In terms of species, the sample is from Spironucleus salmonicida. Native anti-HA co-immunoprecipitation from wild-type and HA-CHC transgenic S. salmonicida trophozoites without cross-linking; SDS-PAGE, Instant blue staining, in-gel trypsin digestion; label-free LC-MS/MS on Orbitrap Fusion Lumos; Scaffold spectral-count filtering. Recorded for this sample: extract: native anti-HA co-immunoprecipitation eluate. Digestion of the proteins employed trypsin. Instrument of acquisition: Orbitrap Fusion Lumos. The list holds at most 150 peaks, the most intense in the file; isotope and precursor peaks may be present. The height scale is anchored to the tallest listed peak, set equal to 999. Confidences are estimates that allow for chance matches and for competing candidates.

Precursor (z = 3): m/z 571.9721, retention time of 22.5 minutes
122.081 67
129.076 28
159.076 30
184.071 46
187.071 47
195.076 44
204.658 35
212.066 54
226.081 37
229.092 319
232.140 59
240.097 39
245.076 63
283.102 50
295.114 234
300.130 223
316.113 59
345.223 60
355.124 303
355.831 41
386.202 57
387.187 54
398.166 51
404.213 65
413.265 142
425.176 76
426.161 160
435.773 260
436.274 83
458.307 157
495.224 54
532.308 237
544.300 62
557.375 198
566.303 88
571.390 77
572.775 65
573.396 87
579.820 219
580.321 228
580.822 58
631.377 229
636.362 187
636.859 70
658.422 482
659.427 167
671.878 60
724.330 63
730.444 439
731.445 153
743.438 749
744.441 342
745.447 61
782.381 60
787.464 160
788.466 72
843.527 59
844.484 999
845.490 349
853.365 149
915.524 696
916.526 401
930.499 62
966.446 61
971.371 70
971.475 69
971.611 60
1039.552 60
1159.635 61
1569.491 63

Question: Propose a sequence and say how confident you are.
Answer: QENALADEIVVKQEK
Assignment confidence: 99%
Next best: none in contention

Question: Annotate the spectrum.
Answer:
ion	m/z
y3 +QEK	404.213
y4 +K	532.308
y5 +V	631.377
y6 +V	730.444
y7 +I	843.527
y9(2+) +DE	544.300
y10(2+) +A	579.820
y11(2+) +L	636.362
y12(2+) +A	671.878
y3-H2O	386.202
y3-NH3	387.187
y7-H2O(2+)	413.265
b2-H2O	240.097
b3-NH3	355.124
b4-H2O	425.176
b4-NH3	426.161
b7-H2O	724.330
b8-H2O	853.365
b9-H2O	966.446
internal ADE	316.113
y10(2+) isotope	580.321
y10(2+) 2nd isotope	580.822
y11(2+) isotope	636.859
y6 isotope	731.445

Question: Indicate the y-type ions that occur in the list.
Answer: y3, y4, y5, y6, y7, y9, y10, y11 and y12.

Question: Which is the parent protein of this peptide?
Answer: EF-hand domain-containing protein (SS50377_10286, V6M015), residues 682 to 696; it is shared, with other genes numbering 1.

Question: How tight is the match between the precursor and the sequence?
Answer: Since the calculated m/z is 571.9721, the error works out to 0.0 ppm.